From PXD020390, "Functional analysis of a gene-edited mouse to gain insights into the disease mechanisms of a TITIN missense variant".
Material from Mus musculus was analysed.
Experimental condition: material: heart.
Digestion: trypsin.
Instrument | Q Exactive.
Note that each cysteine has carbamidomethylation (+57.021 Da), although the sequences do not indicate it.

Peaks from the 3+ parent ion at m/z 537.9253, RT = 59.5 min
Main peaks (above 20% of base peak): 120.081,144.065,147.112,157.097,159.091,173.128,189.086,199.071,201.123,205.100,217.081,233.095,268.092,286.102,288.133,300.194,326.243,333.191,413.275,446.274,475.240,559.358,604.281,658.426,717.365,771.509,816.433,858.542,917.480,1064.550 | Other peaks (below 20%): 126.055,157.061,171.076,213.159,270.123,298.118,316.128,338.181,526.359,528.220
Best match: TMEWFTVLEHYR
P(correct): 0.99
Modifications: none
Elemental formula: C75H106N18O20S
Precursor error: -0.7 ppm
Organism: Mus musculus
Measured neutral mass: 1610.754 Da
Marked peaks:
Imm-F 120.081
Imm-W 159.091
a2 205.100
b2 233.095
y2 338.181
y3 475.240
y4 604.281
y5 717.365
y6 816.433
y7 917.480
y8 1064.550
Probably mixed in: DTSLVILWK, charge 2, m/z 537.81; its peaks: y1 147.112, b2 217.081, y2 333.191, y3 446.274, y4 559.358, y5 658.426, y6 771.509, y7 858.542